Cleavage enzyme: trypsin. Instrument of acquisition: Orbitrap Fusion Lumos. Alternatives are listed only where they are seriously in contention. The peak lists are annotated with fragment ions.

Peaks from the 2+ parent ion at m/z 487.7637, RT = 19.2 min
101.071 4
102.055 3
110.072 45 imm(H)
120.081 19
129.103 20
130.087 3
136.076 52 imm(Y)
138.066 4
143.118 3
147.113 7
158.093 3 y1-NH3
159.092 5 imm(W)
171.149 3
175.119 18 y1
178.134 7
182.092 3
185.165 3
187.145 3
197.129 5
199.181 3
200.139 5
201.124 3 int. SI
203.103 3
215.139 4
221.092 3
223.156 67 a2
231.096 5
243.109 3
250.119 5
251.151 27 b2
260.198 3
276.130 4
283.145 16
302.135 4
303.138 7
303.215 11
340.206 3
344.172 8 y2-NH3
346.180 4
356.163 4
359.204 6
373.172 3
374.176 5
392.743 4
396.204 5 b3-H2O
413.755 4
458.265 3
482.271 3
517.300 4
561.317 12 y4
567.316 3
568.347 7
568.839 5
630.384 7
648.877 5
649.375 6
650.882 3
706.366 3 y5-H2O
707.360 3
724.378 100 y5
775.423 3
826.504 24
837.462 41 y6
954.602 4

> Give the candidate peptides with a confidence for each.
HIYSIWR
Match probability: 99%
Likely co-fragmented peptide: YFQAKPVIEQIK (3+), giving y1 147.11, y2 260.20, y4 517.30, y5 630.38, y7 826.50, y8 954.60